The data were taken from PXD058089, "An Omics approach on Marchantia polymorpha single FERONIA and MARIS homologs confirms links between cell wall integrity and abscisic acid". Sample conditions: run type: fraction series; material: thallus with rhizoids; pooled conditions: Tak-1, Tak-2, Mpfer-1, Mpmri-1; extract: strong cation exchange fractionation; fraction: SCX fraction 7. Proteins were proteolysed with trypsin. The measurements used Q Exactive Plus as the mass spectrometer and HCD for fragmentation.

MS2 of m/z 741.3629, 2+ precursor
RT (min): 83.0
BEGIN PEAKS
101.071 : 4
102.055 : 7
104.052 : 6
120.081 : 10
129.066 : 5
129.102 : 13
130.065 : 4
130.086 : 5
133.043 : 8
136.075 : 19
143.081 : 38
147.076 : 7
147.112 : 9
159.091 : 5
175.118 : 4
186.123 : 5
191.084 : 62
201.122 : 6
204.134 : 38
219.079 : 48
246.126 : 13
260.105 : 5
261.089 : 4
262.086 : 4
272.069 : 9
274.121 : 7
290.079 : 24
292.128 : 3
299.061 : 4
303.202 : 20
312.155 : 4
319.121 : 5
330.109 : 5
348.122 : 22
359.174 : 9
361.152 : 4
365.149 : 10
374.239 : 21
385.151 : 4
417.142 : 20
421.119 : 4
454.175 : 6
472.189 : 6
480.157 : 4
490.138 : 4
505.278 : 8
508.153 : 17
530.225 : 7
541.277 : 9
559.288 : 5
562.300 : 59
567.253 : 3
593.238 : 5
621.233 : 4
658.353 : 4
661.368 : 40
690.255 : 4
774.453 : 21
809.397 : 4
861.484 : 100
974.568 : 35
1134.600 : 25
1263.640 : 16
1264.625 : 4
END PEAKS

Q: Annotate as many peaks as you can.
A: 102.055 [imm(E)], 104.052 [imm(M)], 129.102 [y1-H2O+], 130.086 [y1-NH3+], 133.043 [imm(C(cam))], 147.112 [y1+], 186.123 [y2-H2O+], 191.084 [a2+], 201.122 [int(IS)], 204.134 [y2+], 219.079 [b2+], 246.126 [int(C[+57.0215]I-CO)], 260.105 [int(GMA)], 261.089 [int(ME)], 262.086 [int(EC[+57.0215]-CO)], 272.069 [int(EC[+57.0215]-H2O)], 274.121 [int(C[+57.0215]I)], 290.079 [int(EC[+57.0215])], 303.202 [y3+], 330.109 [b3-H2O+], 348.122 [b3+], 359.174 [int(VGMA)], 361.152 [int(C[+57.0215]IS)], 374.239 [y4+], 421.119 [int(MEC[+57.0215])], 480.157 [a4+], 490.138 [b4-H2O+], 505.278 [y5+], 508.153 [b4+], 559.288 [y11-NH3++], 562.300 [y6+], 593.238 [a5+], 621.233 [b5+], 661.368 [y7+], 690.255 [b6-H2O+], 774.453 [y8+], 861.484 [y9+], 974.568 [y10+], 1134.600 [y11+], 1263.640 [y12+]

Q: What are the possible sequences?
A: SMEC[+57.0215]ISLVGMAVGK (99%)

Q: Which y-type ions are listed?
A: y1, y2, y3, y4, y5, y6, y7, y8, y9, y10, y11 and y12.

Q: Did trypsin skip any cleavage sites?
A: It has none.

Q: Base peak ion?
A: The annotation at m/z 861.484 is y9+, which stands for the last 9 residues (SLVGMAVGK), charge 1+.